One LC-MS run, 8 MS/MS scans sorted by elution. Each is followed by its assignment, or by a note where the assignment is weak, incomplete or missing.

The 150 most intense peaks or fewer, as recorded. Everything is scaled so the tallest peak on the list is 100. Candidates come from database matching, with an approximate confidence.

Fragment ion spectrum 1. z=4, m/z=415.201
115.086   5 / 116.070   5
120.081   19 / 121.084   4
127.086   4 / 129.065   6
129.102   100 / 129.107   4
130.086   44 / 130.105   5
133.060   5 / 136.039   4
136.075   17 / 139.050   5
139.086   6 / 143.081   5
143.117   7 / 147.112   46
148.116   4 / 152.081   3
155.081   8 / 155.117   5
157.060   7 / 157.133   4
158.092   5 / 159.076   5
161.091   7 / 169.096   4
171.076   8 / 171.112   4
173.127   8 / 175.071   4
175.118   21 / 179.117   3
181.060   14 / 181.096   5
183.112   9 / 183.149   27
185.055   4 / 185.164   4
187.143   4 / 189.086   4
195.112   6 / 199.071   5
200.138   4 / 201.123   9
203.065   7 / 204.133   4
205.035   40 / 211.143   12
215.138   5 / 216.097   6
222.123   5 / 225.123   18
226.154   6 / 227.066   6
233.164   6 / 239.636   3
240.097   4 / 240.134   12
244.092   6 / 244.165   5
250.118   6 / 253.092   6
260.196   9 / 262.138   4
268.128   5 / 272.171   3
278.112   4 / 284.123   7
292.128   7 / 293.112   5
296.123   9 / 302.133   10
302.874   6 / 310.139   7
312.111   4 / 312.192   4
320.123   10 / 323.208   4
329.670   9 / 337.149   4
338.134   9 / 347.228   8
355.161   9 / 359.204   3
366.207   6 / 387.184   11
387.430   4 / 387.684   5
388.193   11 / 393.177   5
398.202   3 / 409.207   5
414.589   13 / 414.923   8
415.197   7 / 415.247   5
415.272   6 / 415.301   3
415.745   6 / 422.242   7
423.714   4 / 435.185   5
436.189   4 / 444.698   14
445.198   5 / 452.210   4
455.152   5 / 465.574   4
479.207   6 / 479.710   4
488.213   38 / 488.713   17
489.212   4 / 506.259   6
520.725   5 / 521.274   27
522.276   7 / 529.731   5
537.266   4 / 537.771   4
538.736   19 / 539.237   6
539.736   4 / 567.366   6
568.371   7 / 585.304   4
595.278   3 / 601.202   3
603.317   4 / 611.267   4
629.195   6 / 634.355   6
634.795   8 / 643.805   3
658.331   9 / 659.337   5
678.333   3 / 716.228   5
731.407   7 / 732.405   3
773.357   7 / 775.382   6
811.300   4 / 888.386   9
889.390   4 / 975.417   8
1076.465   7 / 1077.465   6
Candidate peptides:
1. NEKPLTSDDHC[Propionamide]SLK | 90%
Matched intensity: 41%
Taxon: Mus musculus
Order taken from the database: N1-E2
Marked peaks: 129.102 -> y1-H2O, 130.086 -> y1-NH3, 130.105 -> y1-H2O isotope, 147.112 -> y1, 148.116 -> y1 isotope, 216.097 -> a2, 227.066 -> b2-NH3, 244.092 -> b2, 260.196 -> y2, 312.192 -> internal PLT, 329.670 -> y5++, 347.228 -> y3, 355.161 -> b3-NH3, 387.184 -> y6++, 387.684 -> y6++ isotope, 444.698 -> y7++, 445.198 -> y7++ isotope, 452.210 -> b4-NH3, 455.152 -> internal SDDH, 479.207 -> y8-H2O++, 479.710 -> y8-H2O++ isotope, 488.213 -> y8++, 488.713 -> y8++ isotope, 489.212 -> y8++ 2nd isotope, 521.274 -> y4, 522.276 -> y4 isotope, 529.731 -> y9-H2O++, 538.736 -> y9++, 539.237 -> y9++ isotope, 539.736 -> y9++ 2nd isotope, 595.278 -> y10++, 634.795 -> y11-H2O++, 643.805 -> y11++, 658.331 -> y5, 659.337 -> y5 isotope, 773.357 -> y6, 888.386 -> y7, 889.390 -> y7 isotope, 975.417 -> y8, 1076.465 -> y9, 1077.465 -> y9 isotope

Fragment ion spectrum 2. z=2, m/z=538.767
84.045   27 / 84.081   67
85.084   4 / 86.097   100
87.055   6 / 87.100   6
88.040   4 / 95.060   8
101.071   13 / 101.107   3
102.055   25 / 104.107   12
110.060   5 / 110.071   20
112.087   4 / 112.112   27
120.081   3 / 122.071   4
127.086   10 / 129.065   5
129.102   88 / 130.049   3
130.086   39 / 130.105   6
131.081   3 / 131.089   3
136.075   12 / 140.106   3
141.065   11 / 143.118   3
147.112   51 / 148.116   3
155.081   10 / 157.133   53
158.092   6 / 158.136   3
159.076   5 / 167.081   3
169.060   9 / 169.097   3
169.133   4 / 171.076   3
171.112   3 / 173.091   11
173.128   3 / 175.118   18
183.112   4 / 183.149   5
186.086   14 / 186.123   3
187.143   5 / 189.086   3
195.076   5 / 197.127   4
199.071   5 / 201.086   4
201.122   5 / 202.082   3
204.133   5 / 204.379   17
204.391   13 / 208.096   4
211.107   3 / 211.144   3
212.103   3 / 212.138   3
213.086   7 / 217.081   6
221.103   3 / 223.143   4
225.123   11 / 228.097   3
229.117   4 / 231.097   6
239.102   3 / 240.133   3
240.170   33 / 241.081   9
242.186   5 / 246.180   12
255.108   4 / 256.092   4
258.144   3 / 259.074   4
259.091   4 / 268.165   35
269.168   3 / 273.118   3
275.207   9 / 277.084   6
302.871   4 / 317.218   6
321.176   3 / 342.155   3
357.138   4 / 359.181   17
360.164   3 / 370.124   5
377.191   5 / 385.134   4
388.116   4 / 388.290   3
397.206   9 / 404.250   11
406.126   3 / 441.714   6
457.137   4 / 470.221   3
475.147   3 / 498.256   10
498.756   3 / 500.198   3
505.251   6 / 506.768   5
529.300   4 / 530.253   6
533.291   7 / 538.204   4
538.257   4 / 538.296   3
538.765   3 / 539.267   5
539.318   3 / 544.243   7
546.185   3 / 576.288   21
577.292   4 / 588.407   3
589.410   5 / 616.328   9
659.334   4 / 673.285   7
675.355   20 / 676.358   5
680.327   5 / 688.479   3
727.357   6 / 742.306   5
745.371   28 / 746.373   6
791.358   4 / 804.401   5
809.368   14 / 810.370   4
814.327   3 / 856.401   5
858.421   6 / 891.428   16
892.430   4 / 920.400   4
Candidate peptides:
1. [Delta:H(2)C(2)]-LQEM[Oxidation]ESAVK | 90%
Matched intensity: 51%
Taxon: Mus musculus
Order taken from the database: none
Marked peaks: 84.045 -> imm E-H2O, 84.081 -> imm K-NH3, 85.084 -> imm K-NH3 isotope, 86.097 -> imm L/I, 87.100 -> imm L/I isotope, 101.071 -> imm Q, 101.107 -> imm K, 102.055 -> imm E, 112.112 -> a1, 129.102 -> y1-H2O, 130.086 -> y1-NH3, 130.105 -> y1-H2O isotope, 131.089 -> y1-NH3 isotope, 140.106 -> b1, 147.112 -> y1, 148.116 -> y1 isotope, 240.170 -> a2, 246.180 -> y2, 258.144 -> y5-H2O++, 268.165 -> b2, 269.168 -> b2 isotope, 317.218 -> y3, 388.116 -> internal EM[Oxidation]E-H2O, 397.206 -> b3, 404.250 -> y4, 406.126 -> internal EM[Oxidation]E, 506.768 -> p-CH4SO++, 530.253 -> p-NH3++, 533.291 -> y5, 538.765 -> p++, 544.243 -> b4, 616.328 -> y6-CH4SO, 673.285 -> b5, 680.327 -> y6, 742.306 -> b6-H2O, 745.371 -> y7-CH4SO, 746.373 -> y7-CH4SO isotope, 791.358 -> y7-H2O, 809.368 -> y7, 810.370 -> y7 isotope, 814.327 -> b7-NH3, 920.400 -> y8-NH3

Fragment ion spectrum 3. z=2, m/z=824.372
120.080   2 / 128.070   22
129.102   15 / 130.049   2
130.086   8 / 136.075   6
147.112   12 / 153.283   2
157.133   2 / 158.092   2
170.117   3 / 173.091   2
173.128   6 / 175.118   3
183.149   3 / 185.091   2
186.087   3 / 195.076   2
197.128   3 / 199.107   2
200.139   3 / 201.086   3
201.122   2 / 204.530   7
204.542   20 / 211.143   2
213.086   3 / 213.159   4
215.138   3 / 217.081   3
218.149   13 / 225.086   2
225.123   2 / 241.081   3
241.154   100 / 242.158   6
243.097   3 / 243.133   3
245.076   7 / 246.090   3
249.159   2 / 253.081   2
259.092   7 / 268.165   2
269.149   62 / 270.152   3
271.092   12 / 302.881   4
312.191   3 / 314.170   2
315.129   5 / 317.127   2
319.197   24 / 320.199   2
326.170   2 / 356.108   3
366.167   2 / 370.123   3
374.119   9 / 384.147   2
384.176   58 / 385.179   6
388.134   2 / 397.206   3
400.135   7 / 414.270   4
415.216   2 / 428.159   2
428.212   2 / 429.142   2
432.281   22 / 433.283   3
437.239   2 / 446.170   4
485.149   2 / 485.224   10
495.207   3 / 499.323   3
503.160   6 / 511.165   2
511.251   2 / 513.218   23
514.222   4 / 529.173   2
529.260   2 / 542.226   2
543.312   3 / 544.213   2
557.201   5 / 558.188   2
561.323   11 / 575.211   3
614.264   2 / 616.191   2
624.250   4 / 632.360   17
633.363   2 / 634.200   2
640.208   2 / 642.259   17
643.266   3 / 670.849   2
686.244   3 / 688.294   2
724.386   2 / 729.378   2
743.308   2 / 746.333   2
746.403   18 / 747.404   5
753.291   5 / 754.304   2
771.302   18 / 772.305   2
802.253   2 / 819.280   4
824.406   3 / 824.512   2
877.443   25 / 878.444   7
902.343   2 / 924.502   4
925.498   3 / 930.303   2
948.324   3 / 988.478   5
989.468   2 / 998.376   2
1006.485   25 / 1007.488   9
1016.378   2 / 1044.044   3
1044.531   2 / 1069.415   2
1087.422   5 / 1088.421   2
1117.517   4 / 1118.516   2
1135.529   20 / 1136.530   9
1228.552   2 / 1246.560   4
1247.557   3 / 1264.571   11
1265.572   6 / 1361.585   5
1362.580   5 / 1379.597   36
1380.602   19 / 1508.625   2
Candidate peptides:
1. [Delta:H(2)C(2)]-LEDEEEMNAELTAK | 75%
Marked peaks: 129.102 -> y1-H2O, 130.086 -> y1-NH3, 147.112 -> y1, 158.092 -> internal NA-CO, 173.091 -> internal TA, 186.087 -> internal NA, 197.128 -> internal LT-H2O, 200.139 -> y2-H2O, 201.086 -> internal AE, 201.122 -> y2-NH3, 215.138 -> internal LT, 217.081 -> internal ED-CO, 218.149 -> y2, 225.123 -> internal EL-H2O, 241.081 -> internal EE-H2O, 241.154 -> a2, 242.158 -> a2 isotope, 243.133 -> internal EL, 245.076 -> internal ED, 246.090 -> internal MN, 259.092 -> internal EE, 269.149 -> b2, 270.152 -> b2 isotope, 314.170 -> internal AEL, 315.129 -> internal NAE, 317.127 -> internal MNA, 319.197 -> y3, 320.199 -> y3 isotope, 356.108 -> internal EDE-H2O, 366.167 -> b3-H2O, 370.123 -> internal EEE-H2O, 374.119 -> internal EDE, 384.176 -> b3, 385.179 -> b3 isotope, 388.134 -> internal EEE, 414.270 -> y4-H2O, 415.216 -> internal AELT, 428.212 -> internal NAEL, 432.281 -> y4, 433.283 -> y4 isotope, 446.170 -> internal EMNA, 485.224 -> a4, 495.207 -> b4-H2O, 503.160 -> internal EDEE, 513.218 -> b4, 514.222 -> b4 isotope, 543.312 -> y5-H2O, 561.323 -> y5, 614.264 -> a5, 624.250 -> b5-H2O, 632.360 -> y6, 633.363 -> y6 isotope, 642.259 -> b5, 643.266 -> b5 isotope, 729.378 -> y7-NH3, 743.308 -> a6, 746.403 -> y7, 747.404 -> y7 isotope, 753.291 -> b6-H2O, 771.302 -> b6, 772.305 -> b6 isotope, 877.443 -> y8, 878.444 -> y8 isotope, 902.343 -> b7, 988.478 -> y9-H2O, 998.376 -> b8-H2O, 1006.485 -> y9, 1007.488 -> y9 isotope, 1016.378 -> b8, 1069.415 -> b9-H2O, 1087.422 -> b9, 1088.421 -> b9 isotope, 1117.517 -> y10-H2O, 1118.516 -> y10-H2O isotope, 1135.529 -> y10, 1136.530 -> y10 isotope, 1246.560 -> y11-H2O, 1247.557 -> y11-H2O isotope, 1264.571 -> y11, 1265.572 -> y11 isotope, 1361.585 -> y12-H2O, 1362.580 -> y12-H2O isotope, 1379.597 -> y12, 1380.602 -> y12 isotope, 1508.625 -> y13

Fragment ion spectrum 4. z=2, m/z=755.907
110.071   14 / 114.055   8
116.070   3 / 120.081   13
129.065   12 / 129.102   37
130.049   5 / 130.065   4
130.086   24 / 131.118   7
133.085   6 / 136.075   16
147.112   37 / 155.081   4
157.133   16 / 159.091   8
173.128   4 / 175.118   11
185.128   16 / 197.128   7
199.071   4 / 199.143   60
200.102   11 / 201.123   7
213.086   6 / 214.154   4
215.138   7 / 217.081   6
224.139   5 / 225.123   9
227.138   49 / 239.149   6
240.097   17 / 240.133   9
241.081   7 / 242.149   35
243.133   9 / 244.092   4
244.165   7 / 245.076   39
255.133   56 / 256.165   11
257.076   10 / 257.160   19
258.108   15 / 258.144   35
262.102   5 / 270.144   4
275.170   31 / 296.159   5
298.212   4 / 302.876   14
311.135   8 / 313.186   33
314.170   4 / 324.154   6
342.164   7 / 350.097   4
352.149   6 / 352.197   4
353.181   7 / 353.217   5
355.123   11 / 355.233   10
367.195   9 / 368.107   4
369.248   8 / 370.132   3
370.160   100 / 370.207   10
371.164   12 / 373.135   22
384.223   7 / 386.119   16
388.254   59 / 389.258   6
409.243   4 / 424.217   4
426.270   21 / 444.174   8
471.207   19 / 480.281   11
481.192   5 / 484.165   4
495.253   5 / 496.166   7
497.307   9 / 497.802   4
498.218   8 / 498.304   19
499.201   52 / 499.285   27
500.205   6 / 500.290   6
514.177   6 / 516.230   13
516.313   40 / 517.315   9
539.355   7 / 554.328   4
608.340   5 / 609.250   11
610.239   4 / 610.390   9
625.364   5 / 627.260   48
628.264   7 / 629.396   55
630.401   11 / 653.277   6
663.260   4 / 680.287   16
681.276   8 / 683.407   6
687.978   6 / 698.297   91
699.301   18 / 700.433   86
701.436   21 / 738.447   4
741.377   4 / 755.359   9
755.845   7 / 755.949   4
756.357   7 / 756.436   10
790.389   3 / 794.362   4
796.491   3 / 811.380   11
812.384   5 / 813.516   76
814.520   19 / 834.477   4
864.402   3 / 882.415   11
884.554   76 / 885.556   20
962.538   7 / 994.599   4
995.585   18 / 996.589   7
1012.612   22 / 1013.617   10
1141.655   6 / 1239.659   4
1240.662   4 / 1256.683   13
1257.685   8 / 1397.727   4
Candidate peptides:
1. [Delta:H(2)C(2)]-VEDEQLVGVQLQK | 90%
Matched intensity: 44%
Taxon: Mus musculus
Order taken from the database: V1-E2, L6-V9
Marked peaks: 129.102 -> y1-H2O, 130.086 -> y1-NH3, 147.112 -> y1, 227.138 -> a2, 255.133 -> b2, 256.165 -> internal VGV, 257.160 -> y2-H2O, 258.144 -> y2-NH3, 275.170 -> y2, 342.164 -> a3, 352.149 -> b3-H2O, 355.123 -> internal DEQ-H2O, 369.248 -> internal LVGV, 370.160 -> b3, 370.207 -> internal QLQ, 371.164 -> b3 isotope, 373.135 -> internal DEQ, 384.223 -> internal VGVQ, 388.254 -> y3, 389.258 -> y3 isotope, 471.207 -> a4, 481.192 -> b4-H2O, 498.304 -> y4-H2O, 499.201 -> b4, 499.285 -> y4-NH3, 500.205 -> b4 isotope, 500.290 -> y4-NH3 isotope, 516.313 -> y4, 517.315 -> y4 isotope, 609.250 -> b5-H2O, 610.239 -> b5-NH3, 627.260 -> b5, 628.264 -> b5 isotope, 884.554 -> y8, 885.556 -> y8 isotope, 995.585 -> y9-NH3, 996.589 -> y9-NH3 isotope, 1012.612 -> y9, 1013.617 -> y9 isotope, 1141.655 -> y10, 1239.659 -> y11-NH3, 1240.662 -> y11-NH3 isotope, 1256.683 -> y11, 1257.685 -> y11 isotope

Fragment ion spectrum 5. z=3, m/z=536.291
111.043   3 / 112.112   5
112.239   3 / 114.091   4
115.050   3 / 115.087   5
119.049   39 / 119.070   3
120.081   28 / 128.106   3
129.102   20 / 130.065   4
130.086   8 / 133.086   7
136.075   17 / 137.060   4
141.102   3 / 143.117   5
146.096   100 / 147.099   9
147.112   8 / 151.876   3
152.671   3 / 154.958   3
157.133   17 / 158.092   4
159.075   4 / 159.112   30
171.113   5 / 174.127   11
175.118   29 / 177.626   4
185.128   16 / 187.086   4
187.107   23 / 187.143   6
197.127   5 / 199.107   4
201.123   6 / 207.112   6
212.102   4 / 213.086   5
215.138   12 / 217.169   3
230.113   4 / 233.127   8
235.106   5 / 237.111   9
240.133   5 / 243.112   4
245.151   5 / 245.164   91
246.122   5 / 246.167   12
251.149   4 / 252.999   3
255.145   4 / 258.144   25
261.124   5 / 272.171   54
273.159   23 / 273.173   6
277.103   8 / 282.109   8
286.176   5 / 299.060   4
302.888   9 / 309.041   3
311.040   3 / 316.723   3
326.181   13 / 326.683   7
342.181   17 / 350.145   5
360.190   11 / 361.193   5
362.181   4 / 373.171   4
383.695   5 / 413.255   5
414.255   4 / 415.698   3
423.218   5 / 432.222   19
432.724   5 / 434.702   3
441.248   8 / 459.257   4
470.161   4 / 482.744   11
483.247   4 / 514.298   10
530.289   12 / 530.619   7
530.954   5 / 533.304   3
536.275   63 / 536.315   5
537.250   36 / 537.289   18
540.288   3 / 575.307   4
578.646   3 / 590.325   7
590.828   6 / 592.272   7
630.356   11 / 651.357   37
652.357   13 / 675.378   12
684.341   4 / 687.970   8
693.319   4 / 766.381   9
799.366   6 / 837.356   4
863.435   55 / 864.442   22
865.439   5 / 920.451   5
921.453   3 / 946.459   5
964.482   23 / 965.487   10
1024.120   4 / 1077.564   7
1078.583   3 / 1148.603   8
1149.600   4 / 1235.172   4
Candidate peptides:
1. [Delta:H(2)C(2)]-VFSVAITPDHLEPR | 85%
Matched intensity: 54%
Taxon: Mus musculus
Order taken from the database: V1-F2, L11-E12
Marked peaks: 120.081 -> imm F, 143.117 -> internal VA-CO, 157.133 -> internal AI-CO, 158.092 -> y1-NH3, 159.112 -> internal SV-CO, 171.113 -> internal VA, 175.118 -> y1, 185.128 -> internal AI, 187.107 -> internal SV, 187.143 -> internal IT-CO, 197.127 -> internal IT-H2O, 199.107 -> internal TP, 207.112 -> internal FS-CO, 213.086 -> internal PD, 215.138 -> internal IT, 235.106 -> internal FS, 240.133 -> internal SVA-H2O, 245.164 -> a2, 246.167 -> a2 isotope, 251.149 -> internal HL, 258.144 -> internal SVA, 272.171 -> y2, 273.159 -> b2, 273.173 -> y2 isotope, 286.176 -> internal AIT, 326.181 -> y5++, 326.683 -> y5++ isotope, 342.181 -> b3-H2O, 350.145 -> internal PDH, 360.190 -> b3, 361.193 -> b3 isotope, 383.695 -> y6++, 423.218 -> y7-H2O++, 432.222 -> y7++, 432.724 -> y7++ isotope, 441.248 -> b4-H2O, 459.257 -> b4, 482.744 -> y8++, 483.247 -> y8++ isotope, 514.298 -> y4, 592.272 -> internal PDHLE, 651.357 -> y5, 652.357 -> y5 isotope, 766.381 -> y6, 863.435 -> y7, 864.442 -> y7 isotope, 865.439 -> y7 2nd isotope, 964.482 -> y8, 965.487 -> y8 isotope, 1077.564 -> y9, 1148.603 -> y10, 1149.600 -> y10 isotope

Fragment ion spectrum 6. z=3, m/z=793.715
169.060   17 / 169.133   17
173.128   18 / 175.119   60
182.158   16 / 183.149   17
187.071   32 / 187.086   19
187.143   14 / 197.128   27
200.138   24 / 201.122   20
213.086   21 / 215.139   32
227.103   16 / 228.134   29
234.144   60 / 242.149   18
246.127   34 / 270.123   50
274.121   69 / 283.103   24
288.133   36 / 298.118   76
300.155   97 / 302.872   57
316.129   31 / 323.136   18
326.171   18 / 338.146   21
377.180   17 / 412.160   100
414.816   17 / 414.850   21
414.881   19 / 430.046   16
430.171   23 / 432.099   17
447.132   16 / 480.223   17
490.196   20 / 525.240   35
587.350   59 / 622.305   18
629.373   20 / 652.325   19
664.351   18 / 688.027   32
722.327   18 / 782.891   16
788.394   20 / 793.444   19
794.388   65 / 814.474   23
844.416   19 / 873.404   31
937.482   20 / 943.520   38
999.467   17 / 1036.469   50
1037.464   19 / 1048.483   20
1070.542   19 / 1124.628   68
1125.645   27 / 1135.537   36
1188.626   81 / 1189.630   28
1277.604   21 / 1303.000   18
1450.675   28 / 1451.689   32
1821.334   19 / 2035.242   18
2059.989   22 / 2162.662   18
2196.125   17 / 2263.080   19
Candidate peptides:
1. EWNILC[Carbamidomethyl]ITDVVYNHTATN[Deamidated]SK | 85%
Matched intensity: 26%
Taxon: Mus musculus
Order taken from the database: E1-W2, I4-I7, T8-V10, N13-H14, T15-N18, S19-K20
Marked peaks: 234.144 -> y2, 288.133 -> a2, 298.118 -> b2-H2O, 316.129 -> b2, 377.180 -> internal VYN, 412.160 -> b3-H2O, 430.171 -> b3, 490.196 -> internal C[Carbamidomethyl]ITD, 525.240 -> b4-H2O, 622.305 -> y6, 873.404 -> y8, 1036.469 -> y9, 1037.464 -> y9 isotope, 1135.537 -> y10, 1450.675 -> y13, 1451.689 -> y13 isotope

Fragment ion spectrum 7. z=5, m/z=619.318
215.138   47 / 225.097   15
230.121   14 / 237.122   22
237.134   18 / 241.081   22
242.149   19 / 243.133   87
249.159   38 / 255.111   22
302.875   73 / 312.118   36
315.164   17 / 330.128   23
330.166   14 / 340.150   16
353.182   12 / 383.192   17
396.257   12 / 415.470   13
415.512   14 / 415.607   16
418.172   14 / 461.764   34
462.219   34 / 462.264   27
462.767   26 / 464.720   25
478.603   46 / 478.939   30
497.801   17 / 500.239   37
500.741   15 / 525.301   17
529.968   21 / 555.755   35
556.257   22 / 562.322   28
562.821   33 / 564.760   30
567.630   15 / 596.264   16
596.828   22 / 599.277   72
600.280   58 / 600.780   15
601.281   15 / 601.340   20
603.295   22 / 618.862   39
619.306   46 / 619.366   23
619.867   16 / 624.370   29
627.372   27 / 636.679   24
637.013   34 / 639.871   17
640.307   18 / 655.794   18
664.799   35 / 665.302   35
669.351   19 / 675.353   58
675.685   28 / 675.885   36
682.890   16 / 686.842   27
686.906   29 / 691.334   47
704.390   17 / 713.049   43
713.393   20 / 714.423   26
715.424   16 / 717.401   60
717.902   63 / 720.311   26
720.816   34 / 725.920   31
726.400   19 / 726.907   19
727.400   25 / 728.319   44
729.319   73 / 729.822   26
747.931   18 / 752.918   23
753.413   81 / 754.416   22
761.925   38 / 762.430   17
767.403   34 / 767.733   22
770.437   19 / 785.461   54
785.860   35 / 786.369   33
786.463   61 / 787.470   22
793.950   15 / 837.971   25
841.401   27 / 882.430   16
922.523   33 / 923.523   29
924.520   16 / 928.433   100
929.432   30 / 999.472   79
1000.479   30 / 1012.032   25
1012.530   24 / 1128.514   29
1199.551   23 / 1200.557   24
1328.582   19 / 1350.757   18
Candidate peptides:
1. [Delta:H(2)C(2)]-KQLEVEKLELQSALEEAEASLEHEEGK | 85%
Matched intensity: 51%
Taxon: Mus musculus
Order taken from the database: K1-L3, K7-L8, L10-Q11, E24-K27
Marked peaks: 215.138 -> internal LE-CO, 242.149 -> internal QL, 243.133 -> internal LE, 312.118 -> internal EEA-H2O, 315.164 -> y3-H2O, 330.128 -> internal EEA, 330.166 -> internal SLE, 396.257 -> b3, 462.219 -> y4, 464.720 -> y8++, 497.801 -> b8++, 500.239 -> y9++, 500.741 -> y9++ isotope, 525.301 -> b4, 555.755 -> y10-H2O++, 556.257 -> y10-H2O++ isotope, 562.322 -> b9++, 562.821 -> b9++ isotope, 564.760 -> y10++, 599.277 -> y5, 600.280 -> y5 isotope, 601.281 -> y5 2nd isotope, 624.370 -> b5, 655.794 -> y12-H2O++, 664.799 -> y12++, 665.302 -> y12++ isotope, 682.890 -> b11++, 717.401 -> b12-H2O++, 717.902 -> b12-H2O++ isotope, 720.311 -> y13-H2O++, 720.816 -> y13-H2O++ isotope, 726.400 -> b12++, 726.907 -> b12++ isotope, 728.319 -> y6, 729.319 -> y13++, 729.822 -> y13++ isotope, 752.918 -> b13-H2O++, 753.413 -> b6, 754.416 -> b6 isotope, 761.925 -> b13++, 762.430 -> b13++ isotope, 785.860 -> y14++, 786.369 -> y14++ isotope, 841.401 -> y7, 928.433 -> y8, 929.432 -> y8 isotope, 999.472 -> y9, 1000.479 -> y9 isotope, 1128.514 -> y10, 1199.551 -> y11, 1200.557 -> y11 isotope, 1328.582 -> y12

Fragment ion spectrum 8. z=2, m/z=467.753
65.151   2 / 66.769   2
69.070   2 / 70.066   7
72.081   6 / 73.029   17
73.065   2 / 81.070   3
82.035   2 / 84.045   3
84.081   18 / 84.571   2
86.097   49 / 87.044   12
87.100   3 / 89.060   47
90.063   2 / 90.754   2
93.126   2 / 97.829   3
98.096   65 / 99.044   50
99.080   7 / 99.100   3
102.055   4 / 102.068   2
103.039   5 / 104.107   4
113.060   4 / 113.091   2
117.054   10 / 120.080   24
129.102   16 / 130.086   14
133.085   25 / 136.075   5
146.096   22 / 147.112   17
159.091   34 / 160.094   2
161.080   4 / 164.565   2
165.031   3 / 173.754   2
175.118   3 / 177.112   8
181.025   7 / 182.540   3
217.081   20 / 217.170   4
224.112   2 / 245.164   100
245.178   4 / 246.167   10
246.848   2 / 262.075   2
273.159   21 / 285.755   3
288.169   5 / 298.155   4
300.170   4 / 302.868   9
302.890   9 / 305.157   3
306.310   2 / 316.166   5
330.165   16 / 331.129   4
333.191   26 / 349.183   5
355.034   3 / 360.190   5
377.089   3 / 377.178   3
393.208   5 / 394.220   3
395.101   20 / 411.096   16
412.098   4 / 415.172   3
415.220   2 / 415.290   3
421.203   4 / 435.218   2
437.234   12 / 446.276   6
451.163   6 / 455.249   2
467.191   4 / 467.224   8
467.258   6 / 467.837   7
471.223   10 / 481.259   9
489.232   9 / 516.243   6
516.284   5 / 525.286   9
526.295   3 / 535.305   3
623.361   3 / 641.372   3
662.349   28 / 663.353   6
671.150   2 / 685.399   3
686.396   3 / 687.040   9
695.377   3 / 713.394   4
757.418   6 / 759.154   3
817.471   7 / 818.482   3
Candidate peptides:
1. [Delta:H(2)C(2)]-FVSELWK | 85%
Matched intensity: 43%
Taxon: Mus musculus
Order taken from the database: F1-V2
Marked peaks: 72.081 -> imm V, 84.045 -> imm E-H2O, 84.081 -> imm K-NH3, 86.097 -> imm L/I, 87.100 -> imm L/I isotope, 102.055 -> imm E, 120.080 -> imm F, 129.102 -> y1-H2O, 130.086 -> y1-NH3, 146.096 -> a1, 147.112 -> y1, 159.091 -> imm W, 160.094 -> imm W isotope, 245.164 -> a2, 246.167 -> a2 isotope, 273.159 -> b2, 316.166 -> y2-NH3, 330.165 -> internal SEL, 333.191 -> y2, 360.190 -> b3, 446.276 -> y3, 471.223 -> b4-H2O, 489.232 -> b4, 516.243 -> internal SELW, 662.349 -> y5, 663.353 -> y5 isotope

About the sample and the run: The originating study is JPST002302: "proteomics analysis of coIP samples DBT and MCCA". The sample derives from Mus musculus. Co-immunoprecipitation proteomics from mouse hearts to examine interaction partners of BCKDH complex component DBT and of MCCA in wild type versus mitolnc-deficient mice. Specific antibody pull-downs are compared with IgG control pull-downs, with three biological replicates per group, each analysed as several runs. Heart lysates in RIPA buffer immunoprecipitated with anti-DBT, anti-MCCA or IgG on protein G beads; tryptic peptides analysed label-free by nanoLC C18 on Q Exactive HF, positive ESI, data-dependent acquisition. The sample: genotype: wild type; treatment: anti-MCCA antibody pull-down. Peptides were produced with trypsin as the protease. Tandem mass spectra were obtained by HCD.